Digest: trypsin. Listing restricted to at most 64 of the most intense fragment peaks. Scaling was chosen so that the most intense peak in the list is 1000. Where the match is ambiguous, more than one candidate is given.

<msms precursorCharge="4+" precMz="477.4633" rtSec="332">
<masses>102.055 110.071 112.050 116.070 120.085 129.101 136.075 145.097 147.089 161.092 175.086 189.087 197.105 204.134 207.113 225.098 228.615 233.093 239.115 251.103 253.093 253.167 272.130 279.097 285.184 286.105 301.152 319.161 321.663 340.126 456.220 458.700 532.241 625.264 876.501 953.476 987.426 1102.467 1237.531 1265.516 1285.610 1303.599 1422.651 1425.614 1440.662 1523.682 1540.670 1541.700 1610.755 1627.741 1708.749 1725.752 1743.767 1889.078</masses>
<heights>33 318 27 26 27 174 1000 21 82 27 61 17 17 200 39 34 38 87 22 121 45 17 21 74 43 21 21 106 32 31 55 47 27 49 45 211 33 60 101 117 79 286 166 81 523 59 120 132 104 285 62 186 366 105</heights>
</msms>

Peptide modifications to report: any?
None.

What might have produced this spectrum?
YDSTHGRFDGEVSHDGK - confident

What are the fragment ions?
204.13: y2
319.16: y3
456.22: y4
228.62: y4²⁺
272.13: y5²⁺
321.66: y6²⁺
1303.60: y12
1440.66: y13
1541.70: y14
1743.77: y16
279.10: b2
1265.52: b11
129.10: y1-H2O
301.15: y3-H2O
1422.65: y13-H2O
1725.75: y16-H2O
251.10: a2
161.09: internal-ST-CO
189.09: internal-ST
197.11: internal-SH-CO
225.10: internal-SH
239.12: internal-TH
253.09: internal-HD
340.13: internal-SHD
102.06: Imm-E
110.07: Imm-H
136.08: Imm-Y

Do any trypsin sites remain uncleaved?
Cleavage did not occur after R7; the total is 1.

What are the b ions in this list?
b2 and b11.

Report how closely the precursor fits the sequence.
The expected m/z is 477.4633, making the error 0.0 ppm.